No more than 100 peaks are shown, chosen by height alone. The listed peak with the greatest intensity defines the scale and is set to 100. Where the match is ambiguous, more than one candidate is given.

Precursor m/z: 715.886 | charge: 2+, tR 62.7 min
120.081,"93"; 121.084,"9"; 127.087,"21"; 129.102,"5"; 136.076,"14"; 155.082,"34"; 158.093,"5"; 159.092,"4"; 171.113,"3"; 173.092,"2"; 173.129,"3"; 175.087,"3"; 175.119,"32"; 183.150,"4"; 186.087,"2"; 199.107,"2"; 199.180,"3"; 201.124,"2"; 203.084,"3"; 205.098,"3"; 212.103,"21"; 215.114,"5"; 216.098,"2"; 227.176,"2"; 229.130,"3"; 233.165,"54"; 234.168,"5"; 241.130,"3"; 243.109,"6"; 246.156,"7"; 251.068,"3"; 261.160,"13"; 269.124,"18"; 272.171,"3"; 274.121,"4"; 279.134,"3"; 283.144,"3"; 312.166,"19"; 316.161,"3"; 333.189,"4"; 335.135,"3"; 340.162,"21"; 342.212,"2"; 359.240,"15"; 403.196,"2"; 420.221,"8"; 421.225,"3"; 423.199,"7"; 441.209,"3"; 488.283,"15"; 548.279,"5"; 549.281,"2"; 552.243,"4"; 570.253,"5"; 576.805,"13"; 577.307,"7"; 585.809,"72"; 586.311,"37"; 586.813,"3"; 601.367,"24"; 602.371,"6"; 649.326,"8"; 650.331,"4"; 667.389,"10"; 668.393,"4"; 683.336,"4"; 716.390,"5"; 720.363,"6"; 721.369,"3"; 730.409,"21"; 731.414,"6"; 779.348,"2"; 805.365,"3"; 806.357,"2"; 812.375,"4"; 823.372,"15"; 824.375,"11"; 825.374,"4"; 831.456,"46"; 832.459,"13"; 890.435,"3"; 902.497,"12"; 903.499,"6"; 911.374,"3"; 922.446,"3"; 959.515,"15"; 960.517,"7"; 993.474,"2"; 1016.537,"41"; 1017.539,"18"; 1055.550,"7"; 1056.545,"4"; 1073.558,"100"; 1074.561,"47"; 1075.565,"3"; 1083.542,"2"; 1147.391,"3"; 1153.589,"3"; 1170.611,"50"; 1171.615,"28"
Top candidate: FLPGGGATEIELAR, 99%
PTMs: none; Chemical formula: C64H103N17O20; Explained intensity: 80%; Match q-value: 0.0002; Source protein: CCT-theta (PTSG_12673, F2UHS5); Order not shown by the fragments: F1-L2
Ions assigned:
175.119	y1
246.156	y2
359.240	y3
488.283	y4
601.367	y5
730.409	y6
831.456	y7
902.497	y8
959.515	y9
1016.537	y10
1073.558	y11
1170.611	y12
585.809	y12 2+
261.160	b2
158.093	y1-NH3
229.130	y2-NH3
342.212	y3-NH3
1055.550	y11-H2O
1153.589	y12-NH3
576.805	y12-H2O 2+
233.165	a2
127.087	internal-PG-CO
155.082	internal-PG
173.092	internal-AT
186.087	internal-GGA
212.103	internal-PGG
243.109	internal-GGGA
269.124	internal-PGGG
340.162	internal-PGGGA
441.209	internal-PGGGAT
120.081	F immonium
121.084	F immonium isotope
234.168	a2 isotope
577.307	y12-H2O 2+ isotope
586.311	y12 2+ isotope
586.813	y12 2+ 2nd isotope
602.371	y5 isotope
731.414	y6 isotope
832.459	y7 isotope
903.499	y8 isotope
960.517	y9 isotope
1017.539	y10 isotope
1056.545	y11-H2O isotope
1074.561	y11 isotope
1075.565	y11 2nd isotope
1171.615	y12 isotope

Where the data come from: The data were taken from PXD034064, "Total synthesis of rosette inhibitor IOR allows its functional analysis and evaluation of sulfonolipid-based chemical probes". Photoaffinity probe (7.5 µM) labelling with UV crosslinking, then click chemistry to biotin-TAMRA. Streptavidin enrichment with on-bead trypsin/Lys-C digestion, or in-gel digestion. Nano-LC on a 50 cm C18 column, DDA on Q Exactive Plus/HF. Proteolysis was carried out with trypsin.